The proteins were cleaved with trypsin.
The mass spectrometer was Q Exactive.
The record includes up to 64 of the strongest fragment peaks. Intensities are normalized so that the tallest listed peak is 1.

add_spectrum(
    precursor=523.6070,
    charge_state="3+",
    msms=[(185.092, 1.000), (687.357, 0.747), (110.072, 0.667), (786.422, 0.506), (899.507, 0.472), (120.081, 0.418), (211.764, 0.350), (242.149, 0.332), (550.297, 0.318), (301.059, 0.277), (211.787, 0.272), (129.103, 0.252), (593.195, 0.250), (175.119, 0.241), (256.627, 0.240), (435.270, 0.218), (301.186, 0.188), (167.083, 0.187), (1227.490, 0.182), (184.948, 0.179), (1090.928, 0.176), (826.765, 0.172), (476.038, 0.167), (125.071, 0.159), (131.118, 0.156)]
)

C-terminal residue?
The residue is arginine (R).

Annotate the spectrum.
ion	m/z
immonium H	110.072
immonium F	120.081
y1	175.119
a2	185.092
int LQ	242.149
y3	435.270
y4	550.297
y5	687.357
y6	786.422
y7	899.507

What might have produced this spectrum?
1. DPTDLQLVHDIFR, 99%

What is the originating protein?
Chemotaxis protein CheA (cheA, P29072), residues 31 to 43.